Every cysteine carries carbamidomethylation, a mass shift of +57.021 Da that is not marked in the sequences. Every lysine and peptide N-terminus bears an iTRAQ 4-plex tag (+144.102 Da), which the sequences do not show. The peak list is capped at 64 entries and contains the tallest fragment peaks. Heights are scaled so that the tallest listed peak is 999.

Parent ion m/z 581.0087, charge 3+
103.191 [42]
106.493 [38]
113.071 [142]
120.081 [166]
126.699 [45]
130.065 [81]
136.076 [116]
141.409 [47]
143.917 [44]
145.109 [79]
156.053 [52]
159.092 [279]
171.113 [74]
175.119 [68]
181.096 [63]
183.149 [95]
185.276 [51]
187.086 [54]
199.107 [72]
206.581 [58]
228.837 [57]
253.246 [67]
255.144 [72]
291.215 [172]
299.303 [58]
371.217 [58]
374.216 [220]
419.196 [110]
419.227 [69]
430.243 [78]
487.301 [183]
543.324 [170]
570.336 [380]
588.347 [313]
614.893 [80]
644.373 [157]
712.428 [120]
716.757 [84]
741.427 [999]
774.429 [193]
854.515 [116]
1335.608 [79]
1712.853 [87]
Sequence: SAALTWLIPTLASPR
Confidence: 99%
Other candidates: n/a
Calculated monoisotopic mass: 1740.0056 Da; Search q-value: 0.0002; Source protein: GATA zinc finger domain-containing protein 1 (Gatad1, Q920S3); Protein's organism: Mus musculus; Neutral mass: 1740.004 Da; Stretches of unproven order: S1-A3, A12-P14
Identified fragments: 175.119 y1 | 430.243 y4 | 543.324 y5 | 644.373 y6 | 741.427 y7 | 371.217 y7++ | 854.515 y8 | 374.216 b3 | 487.301 b4 | 588.347 b5 | 774.429 b6 | 255.144 y2-NH3 | 570.336 b5-H2O | 171.113 int. PT-CO | 181.096 int. PT-H2O | 199.107 int. PT | 159.092 immonium W | 145.109 whole tag

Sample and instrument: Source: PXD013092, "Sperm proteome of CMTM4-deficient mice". The biological material was derived from Mus musculus. Experimental condition: material: sperm; itraq mix: Cmtm4 knockout and wild type. Proteolysis: trypsin. The data come from Q Exactive.